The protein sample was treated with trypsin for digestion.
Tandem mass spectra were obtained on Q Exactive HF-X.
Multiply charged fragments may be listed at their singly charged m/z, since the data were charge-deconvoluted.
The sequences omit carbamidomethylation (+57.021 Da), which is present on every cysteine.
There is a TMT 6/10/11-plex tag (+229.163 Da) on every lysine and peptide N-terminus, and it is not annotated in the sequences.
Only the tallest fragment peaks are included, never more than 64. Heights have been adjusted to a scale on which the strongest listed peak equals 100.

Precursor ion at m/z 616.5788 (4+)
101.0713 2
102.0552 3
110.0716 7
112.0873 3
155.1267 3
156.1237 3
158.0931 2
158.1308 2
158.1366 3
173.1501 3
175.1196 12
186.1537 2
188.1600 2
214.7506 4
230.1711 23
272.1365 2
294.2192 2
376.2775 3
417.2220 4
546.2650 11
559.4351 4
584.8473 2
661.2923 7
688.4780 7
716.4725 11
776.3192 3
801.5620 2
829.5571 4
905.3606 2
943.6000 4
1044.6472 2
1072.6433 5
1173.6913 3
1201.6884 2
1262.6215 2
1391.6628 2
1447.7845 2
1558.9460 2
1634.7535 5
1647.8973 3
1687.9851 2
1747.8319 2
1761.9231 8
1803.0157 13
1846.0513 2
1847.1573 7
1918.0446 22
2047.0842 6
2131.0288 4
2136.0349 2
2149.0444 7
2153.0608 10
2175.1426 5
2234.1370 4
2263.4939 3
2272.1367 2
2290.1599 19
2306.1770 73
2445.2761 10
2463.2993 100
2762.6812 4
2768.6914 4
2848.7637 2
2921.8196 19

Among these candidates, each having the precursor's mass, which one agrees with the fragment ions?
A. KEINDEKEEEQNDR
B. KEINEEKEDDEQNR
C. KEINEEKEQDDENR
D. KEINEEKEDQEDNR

KEINEEKEDDEQNR, listed as B.

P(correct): 99%
Fragment ions: imm(Q) at 101.0713; imm(E) at 102.0552; imm(R-NH3) at 112.0873; y1-NH3 at 158.0931; y1 at 175.1196; intact tag at 230.1711; y2-NH3 at 272.1365; b1^2 at 294.2192; y3 at 417.2220; y4 at 546.2650; a1 at 559.4351; y5 at 661.2923; a2 at 688.4780; b2 at 716.4725; y6 at 776.3192; a3 at 801.5620; b3 at 829.5571; y7 at 905.3606; b4 at 943.6000; a5 at 1044.6472; b5 at 1072.6433; a6 at 1173.6913; b6 at 1201.6884; y8 at 1262.6215; y9 at 1391.6628; b7 at 1558.9460; y11 at 1634.7535; b8 at 1687.9851; y12 at 1747.8319; b9 at 1803.0157; b10 at 1918.0446; b11 at 2047.0842; b12 at 2175.1426; precursor at 2463.2993